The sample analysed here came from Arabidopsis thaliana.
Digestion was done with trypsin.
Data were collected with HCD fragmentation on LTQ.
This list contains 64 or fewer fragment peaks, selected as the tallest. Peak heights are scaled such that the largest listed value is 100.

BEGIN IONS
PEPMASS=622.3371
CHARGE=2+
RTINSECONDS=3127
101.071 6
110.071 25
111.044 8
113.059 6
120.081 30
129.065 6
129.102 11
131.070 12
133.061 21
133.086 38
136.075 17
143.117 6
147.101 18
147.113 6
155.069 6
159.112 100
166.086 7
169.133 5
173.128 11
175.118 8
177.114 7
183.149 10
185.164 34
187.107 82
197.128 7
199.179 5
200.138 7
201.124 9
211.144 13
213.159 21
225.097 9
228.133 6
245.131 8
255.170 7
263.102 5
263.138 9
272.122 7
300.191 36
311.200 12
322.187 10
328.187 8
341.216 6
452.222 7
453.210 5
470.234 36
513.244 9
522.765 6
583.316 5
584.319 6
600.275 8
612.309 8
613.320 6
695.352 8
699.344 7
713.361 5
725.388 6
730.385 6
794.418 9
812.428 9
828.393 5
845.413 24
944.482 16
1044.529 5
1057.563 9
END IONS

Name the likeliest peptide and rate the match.
SVIVDFIHSLN - 99%

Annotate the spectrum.
159.112: a_2+
187.107: b_2+
470.234: y_4+
300.191: b_3+
185.164: internal VI-CO
120.081: immonium F
110.071: immonium H
845.413: y_7+
133.061: y_1+
213.159: internal VI
944.482: y_8+
173.128: internal SL-CO
225.097: internal HS
513.244: internal DFIH
1057.563: y_9+
201.124: internal SL
328.187: internal IVD
452.222: y_4-H2O+
730.385: y_6+
228.133: y_2-H2O+
583.316: y_5+
263.102: internal DF
828.393: y_7-NH3+
453.210: y_4-NH3+
713.361: y_6-NH3+

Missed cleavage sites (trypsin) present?
No site was missed.

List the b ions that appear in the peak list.
b2 and b3.